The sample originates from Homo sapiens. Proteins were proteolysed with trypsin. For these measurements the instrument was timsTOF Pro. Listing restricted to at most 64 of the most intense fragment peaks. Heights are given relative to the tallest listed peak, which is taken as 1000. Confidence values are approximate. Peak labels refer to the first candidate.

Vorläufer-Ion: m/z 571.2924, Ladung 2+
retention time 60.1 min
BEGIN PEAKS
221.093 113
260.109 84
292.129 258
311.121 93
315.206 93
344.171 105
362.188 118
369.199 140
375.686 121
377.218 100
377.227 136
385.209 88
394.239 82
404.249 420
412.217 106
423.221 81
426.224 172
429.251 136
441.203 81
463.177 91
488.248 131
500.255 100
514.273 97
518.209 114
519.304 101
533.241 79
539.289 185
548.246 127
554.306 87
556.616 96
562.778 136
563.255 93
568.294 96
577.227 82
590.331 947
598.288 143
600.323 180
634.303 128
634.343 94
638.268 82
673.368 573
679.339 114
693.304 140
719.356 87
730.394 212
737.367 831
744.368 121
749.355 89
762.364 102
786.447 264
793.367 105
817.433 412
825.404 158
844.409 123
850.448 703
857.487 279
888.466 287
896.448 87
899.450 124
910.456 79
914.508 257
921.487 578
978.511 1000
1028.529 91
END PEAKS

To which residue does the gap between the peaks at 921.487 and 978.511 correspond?
Gap of 57.024 observed, consistent with residue mass 57.021 for glycine (G).

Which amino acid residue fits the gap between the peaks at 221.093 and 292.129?
The two peaks differ by 71.036; this matches alanine (A), residue mass 71.037.

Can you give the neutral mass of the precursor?
A neutral mass of 1140.570 Da follows from (m/z − 1.00728) × 2.

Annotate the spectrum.
404.25 = y4 | 590.33 = y5 +W | 737.37 = y6 +M(ox) | 850.45 = y7 +L | 921.49 = y8 +A | 978.51 = y9 +G | 221.09 = b2 +YG | 292.13 = b3 +A | 673.37 = y6-CH4SO | 719.36 = y6-H2O | 786.45 = y7-CH4SO | 857.49 = y8-CH4SO | 914.51 = y9-CH4SO | 488.25 = b5-CH4SO | 539.29 = precursor-CH4SO 2+ | 562.78 = precursor-NH3 2+

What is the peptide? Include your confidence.
#1 YGALM(ox)WSLGK (very high)

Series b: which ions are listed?
b2 and b3.

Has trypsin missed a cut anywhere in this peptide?
No missed cleavages.

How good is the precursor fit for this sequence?
Calculation gives m/z 571.2892, hence an error of +5.7 ppm.

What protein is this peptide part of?
EH domain-containing protein 3 (EHD3, Q9NZN3), residues 233 to 242 (shared; other genes: 2).